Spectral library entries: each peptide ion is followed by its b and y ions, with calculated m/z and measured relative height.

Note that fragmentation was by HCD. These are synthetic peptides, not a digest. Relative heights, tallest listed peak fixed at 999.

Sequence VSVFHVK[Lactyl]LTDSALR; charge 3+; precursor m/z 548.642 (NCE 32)
> 175.119 465 [y1+]
> 187.108 543 [b2+]
> 288.203 267 [y2+]
> 331.677 21 [y6++]
> 335.190 63 [b6++]
> 359.240 68 [y3+]
> 433.245 16 [b4+]
> 435.248 71 [b7++]
> 446.272 408 [y4+]
> 488.277 60 [y8++]
> 537.811 26 [y9++]
> 542.313 80 [b9++]
> 561.299 262 [y5+]
> 570.303 327 [b5+]
> 599.827 24 [b10++]
> 606.341 502 [y10++]
> 662.347 366 [y6+]
> 669.372 32 [b6+]
> 679.875 204 [y11++]
> 729.409 269 [y12++]
> 735.404 34 [b13++]
> 772.925 999 [y13++]
> 775.431 231 [y7+]
> 869.488 77 [b7+]
> 975.547 451 [y8+]
> 982.572 33 [b8+]
> 1074.615 280 [y9+]
> 1211.674 125 [y10+]

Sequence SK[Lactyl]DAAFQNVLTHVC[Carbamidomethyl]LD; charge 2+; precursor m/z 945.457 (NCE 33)
> 247.129 56 [y2+]
> 288.155 624 [b2+]
> 403.182 999 [b3+]
> 474.219 326 [b4+]
> 545.257 174 [b5+]
> 692.325 43 [b6+]
> 934.427 31 [b8+]
> 1033.495 34 [b9+]
> 1070.530 32 [y9+]
> 1643.785 49 [b14+]

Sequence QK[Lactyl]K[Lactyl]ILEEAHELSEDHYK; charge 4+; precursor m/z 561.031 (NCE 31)
> 147.113 361 [y1+]
> 165.095 7 [b2++]
> 224.121 147 [y3++]
> 265.153 199 [b3++]
> 281.635 109 [y4++]
> 310.176 185 [y2+]
> 321.695 45 [b4++]
> 329.182 291 [b2+]
> 389.672 37 [y6++]
> 410.191 117 [y10+++]
> 446.214 12 [y7++]
> 447.235 383 [y3+]
> 496.220 7 [y12+++]
> 507.279 68 [b7++]
> 529.298 576 [b3+]
> 571.609 48 [y14+++]
> 579.265 252 [y9++]
> 614.783 115 [y10++]
> 642.382 480 [b4+]
> 675.849 6 [b10++]
> 679.305 285 [y11++]
> 732.391 21 [b11++]
> 743.826 999 [y12++]
> 755.466 5 [b5+]
> 778.337 294 [y6+]
> 800.368 609 [y13++]
> 884.509 33 [b6+]
> 891.421 190 [y7+]
> 966.471 38 [b15++]
> 1013.551 80 [b7+]
> 1020.463 176 [y8+]
> 1157.522 22 [y9+]
> 1228.559 21 [y10+]

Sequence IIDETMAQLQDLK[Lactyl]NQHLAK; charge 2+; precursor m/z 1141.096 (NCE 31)
> 147.113 465 [y1+]
> 218.150 242 [y2+]
> 227.175 241 [b2+]
> 331.234 449 [y3+]
> 342.202 401 [b3+]
> 468.293 237 [y4+]
> 471.245 177 [b4+]
> 572.293 678 [b5+]
> 596.352 232 [y5+]
> 703.333 565 [b6+]
> 710.394 999 [y6+]
> 774.370 345 [b7+]
> 786.403 24 [b13++]
> 789.934 281 [y13++]
> 855.454 83 [y14++]
> 902.429 480 [b8+]
> 905.978 433 [y15++]
> 910.510 585 [y7+]
> 970.499 166 [y16++]
> 975.983 134 [b16++]
> 1015.513 257 [b9+]
> 1023.595 568 [y8+]
> 1068.044 105 [b18++]
> 1084.554 263 [y18++]
> 1138.621 718 [y9+]
> 1258.598 22 [b11+]
> 1266.680 484 [y10+]
> 1371.682 932 [b12+]
> 1379.764 613 [y11+]
> 1507.823 368 [y12+]
> 1571.799 132 [b13+]
> 1578.860 315 [y13+]
> 1810.948 55 [y15+]
> 1813.900 61 [b15+]

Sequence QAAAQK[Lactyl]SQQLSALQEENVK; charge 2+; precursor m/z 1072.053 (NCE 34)
> 147.113 550 [y1+]
> 200.103 697 [b2+]
> 246.181 140 [y2+]
> 271.140 682 [b3+]
> 342.177 601 [b4+]
> 360.224 293 [y3+]
> 470.236 228 [b5+]
> 489.267 462 [y4+]
> 618.309 440 [y5+]
> 746.368 425 [y6+]
> 859.452 670 [y7+]
> 930.489 478 [y8+]
> 1013.501 215 [b9+]
> 1017.521 999 [y9+]
> 1130.605 496 [y10+]
> 1258.664 205 [y11+]
> 1473.754 663 [y13+]
> 1673.870 353 [y14+]

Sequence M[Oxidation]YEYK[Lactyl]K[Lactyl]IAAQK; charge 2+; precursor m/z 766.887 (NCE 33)
> 147.113 579 [y1+]
> 275.171 230 [y2+]
> 311.106 754 [b2+]
> 346.208 573 [y3+]
> 417.246 999 [y4+]
> 440.149 724 [b3+]
> 465.785 44 [y7++]
> 502.226 41 [b6++]
> 530.330 501 [y5+]
> 603.212 93 [b4+]
> 730.446 683 [y6+]
> 803.328 66 [b5+]
> 930.562 433 [y7+]
> 1003.444 72 [b6+]
> 1093.625 724 [y8+]
> 1222.668 490 [y9+]
> 1385.731 58 [y10+]

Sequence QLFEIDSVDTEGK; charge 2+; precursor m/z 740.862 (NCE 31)
> 147.113 899 [y1+]
> 204.134 278 [y2+]
> 242.150 673 [b2+]
> 333.177 440 [y3+]
> 389.218 282 [b3+]
> 434.225 362 [y4+]
> 518.261 287 [b4+]
> 549.251 589 [y5+]
> 620.291 205 [y11++]
> 735.352 654 [y7+]
> 850.379 999 [y8+]
> 963.463 912 [y9+]
> 1092.505 424 [y10+]
> 1239.574 766 [y11+]

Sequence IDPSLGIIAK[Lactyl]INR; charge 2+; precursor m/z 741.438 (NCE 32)
> 175.119 161 [y1+]
> 229.118 132 [b2+]
> 289.162 127 [y2+]
> 402.246 94 [y3+]
> 413.203 203 [b4+]
> 583.309 59 [b6+]
> 673.399 207 [y5+]
> 696.393 70 [b7+]
> 786.483 309 [y6+]
> 809.477 44 [b8+]
> 956.589 999 [y8+]
> 1069.673 423 [y9+]
> 1080.630 37 [b10+]
> 1156.705 164 [y10+]
> 1253.758 54 [y11+]